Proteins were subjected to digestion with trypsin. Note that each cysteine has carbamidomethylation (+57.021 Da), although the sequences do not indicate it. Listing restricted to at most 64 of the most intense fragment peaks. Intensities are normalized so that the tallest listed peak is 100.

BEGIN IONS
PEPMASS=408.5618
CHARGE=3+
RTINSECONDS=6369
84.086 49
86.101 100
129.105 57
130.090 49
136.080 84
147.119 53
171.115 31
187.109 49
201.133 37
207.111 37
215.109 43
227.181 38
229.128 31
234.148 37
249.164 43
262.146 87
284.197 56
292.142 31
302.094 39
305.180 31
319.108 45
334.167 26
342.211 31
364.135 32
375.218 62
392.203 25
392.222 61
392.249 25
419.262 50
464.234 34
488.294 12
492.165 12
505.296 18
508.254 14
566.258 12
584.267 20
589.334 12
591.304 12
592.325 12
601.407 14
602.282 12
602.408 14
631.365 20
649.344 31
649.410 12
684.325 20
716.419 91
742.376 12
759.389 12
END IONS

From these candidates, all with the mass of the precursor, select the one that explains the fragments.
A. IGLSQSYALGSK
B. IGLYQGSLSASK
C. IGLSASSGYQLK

The answer is IGLYQGSLSASK, option B. Matches (b and y ions) = 3 for A, 8 for B and 2 for C.

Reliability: 99%
Assignments:
392.222 y4
284.197 b3
234.148 y2
171.115 b2
305.180 y3
649.344 y7
505.296 y5
592.325 y6
759.389 y8-18